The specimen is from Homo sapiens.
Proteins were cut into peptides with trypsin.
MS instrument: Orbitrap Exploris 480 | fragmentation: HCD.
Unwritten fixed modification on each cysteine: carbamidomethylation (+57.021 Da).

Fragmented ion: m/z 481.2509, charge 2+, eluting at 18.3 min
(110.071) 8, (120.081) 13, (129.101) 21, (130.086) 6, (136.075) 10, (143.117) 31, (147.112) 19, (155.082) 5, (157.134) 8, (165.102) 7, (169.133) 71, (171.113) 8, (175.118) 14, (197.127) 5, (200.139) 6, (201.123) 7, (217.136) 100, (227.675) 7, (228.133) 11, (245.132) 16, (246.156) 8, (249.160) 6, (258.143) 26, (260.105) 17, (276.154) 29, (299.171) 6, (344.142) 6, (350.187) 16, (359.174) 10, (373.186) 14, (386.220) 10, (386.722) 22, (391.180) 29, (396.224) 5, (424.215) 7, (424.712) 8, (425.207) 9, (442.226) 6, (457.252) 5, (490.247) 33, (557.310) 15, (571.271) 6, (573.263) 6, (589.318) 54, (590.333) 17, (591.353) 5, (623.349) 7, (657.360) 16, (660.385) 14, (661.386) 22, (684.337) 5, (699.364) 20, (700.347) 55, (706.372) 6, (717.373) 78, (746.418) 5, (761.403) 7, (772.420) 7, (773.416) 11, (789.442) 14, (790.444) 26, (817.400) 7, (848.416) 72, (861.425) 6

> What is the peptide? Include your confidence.
1) IMQVVDEK, probability 99%

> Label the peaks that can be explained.
129.101 -> y1-H2O, 130.086 -> y1-NH3, 147.112 -> y1, 200.139 -> internal QV-CO, 217.136 -> a2, 228.133 -> internal QV, 245.132 -> b2, 258.143 -> y2-H2O, 260.105 -> internal MQ, 276.154 -> y2, 344.142 -> internal VDE, 350.187 -> y6-H2O²⁺, 359.174 -> internal MQV, 373.186 -> b3, 391.180 -> y3, 424.712 -> y7²⁺, 442.226 -> internal QVVD, 490.247 -> y4, 589.318 -> y5, 699.364 -> y6-H2O, 700.347 -> y6-NH3, 717.373 -> y6, 848.416 -> y7